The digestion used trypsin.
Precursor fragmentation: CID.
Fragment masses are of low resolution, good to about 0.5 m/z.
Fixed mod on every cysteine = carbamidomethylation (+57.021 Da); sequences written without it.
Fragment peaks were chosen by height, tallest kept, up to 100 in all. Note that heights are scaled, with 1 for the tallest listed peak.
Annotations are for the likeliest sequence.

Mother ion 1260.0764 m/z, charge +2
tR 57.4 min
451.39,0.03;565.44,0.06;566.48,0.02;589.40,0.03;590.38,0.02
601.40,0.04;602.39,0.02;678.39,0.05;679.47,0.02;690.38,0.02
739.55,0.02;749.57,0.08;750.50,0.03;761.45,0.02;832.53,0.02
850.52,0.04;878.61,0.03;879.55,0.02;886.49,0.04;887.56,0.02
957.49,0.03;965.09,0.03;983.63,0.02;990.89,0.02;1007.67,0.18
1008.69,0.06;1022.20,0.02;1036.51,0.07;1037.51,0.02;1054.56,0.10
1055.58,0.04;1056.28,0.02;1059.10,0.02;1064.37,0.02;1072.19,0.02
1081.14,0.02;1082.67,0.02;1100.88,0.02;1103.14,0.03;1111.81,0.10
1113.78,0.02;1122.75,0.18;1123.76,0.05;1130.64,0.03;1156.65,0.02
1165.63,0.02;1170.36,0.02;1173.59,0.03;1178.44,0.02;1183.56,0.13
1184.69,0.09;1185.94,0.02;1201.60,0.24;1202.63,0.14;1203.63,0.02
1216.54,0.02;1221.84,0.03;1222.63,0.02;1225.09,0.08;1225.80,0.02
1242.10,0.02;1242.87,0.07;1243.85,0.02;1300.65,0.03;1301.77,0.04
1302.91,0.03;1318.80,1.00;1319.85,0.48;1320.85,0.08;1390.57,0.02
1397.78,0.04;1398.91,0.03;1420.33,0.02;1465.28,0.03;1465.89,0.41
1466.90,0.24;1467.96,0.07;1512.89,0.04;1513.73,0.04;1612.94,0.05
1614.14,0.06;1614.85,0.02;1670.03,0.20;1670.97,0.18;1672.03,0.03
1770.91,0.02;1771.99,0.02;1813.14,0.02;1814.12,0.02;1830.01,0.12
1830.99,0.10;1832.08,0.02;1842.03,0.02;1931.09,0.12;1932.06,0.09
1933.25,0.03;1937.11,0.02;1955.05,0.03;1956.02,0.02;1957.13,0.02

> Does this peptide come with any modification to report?
No.

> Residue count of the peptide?
Residues: 22.

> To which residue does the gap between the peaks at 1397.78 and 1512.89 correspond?
The gap comes to 115.11. The residue that fits is aspartate (D), residue mass 115.03.

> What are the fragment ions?
* 451.39 = y3 +YLR
* 565.44 = y4 +N
* 678.39 = y5 +L
* 749.57 = y6 +A
* 878.61 = y7 +E
* 1007.67 = y8 +E
* 1122.75 = y9 +D
* 1221.84 = y10 +V
* 1318.80 = y11 +P
* 1465.89 = y12 +F
* 1612.94 = y13 +F
* 1670.03 = y14 +G
* 1830.01 = y15 +C
* 1931.09 = y16 +T
* 1111.81 = y19²⁺ +YGA
* 589.40 = b6
* 690.38 = b7 +T
* 850.52 = b8 +C
* 1054.56 = b10 +GF
* 1201.60 = b11 +F
* 1397.78 = b13 +PV
* 1512.89 = b14 +D
* 1770.91 = b16 +EE
* 1955.05 = b18 +AL
* 1301.77 = y11-NH3
* 832.53 = b8-H2O
* 1036.51 = b10-H2O
* 1183.56 = b11-H2O
* 566.48 = y4 isotope
* 679.47 = y5 isotope
* 750.50 = y6 isotope
* 1008.69 = y8 isotope
* 1037.51 = b10-H2O isotope
* 1055.58 = b10 isotope
* 1123.76 = y9 isotope
* 1184.69 = b11-H2O isotope
* 1202.63 = b11 isotope
* 1302.91 = y11-NH3 isotope
* 1319.85 = y11 isotope
* 1398.91 = b13 isotope
* 1466.90 = y12 isotope
* 1513.73 = b14 isotope
* 1670.97 = y14 isotope
* 1771.99 = b16 isotope
* 1830.99 = y15 isotope
* 1932.06 = y16 isotope
* 1956.02 = b18 isotope

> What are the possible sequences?
APEYGATCGFFPVDEEALNYLR
Estimated probability: 99%

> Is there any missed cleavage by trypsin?
The peptide contains none.

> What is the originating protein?
Aconitate hydratase A (citB, P09339), residues 314 to 335.

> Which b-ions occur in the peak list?
b6, b7, b8, b10, b11, b13, b14, b16 and b18.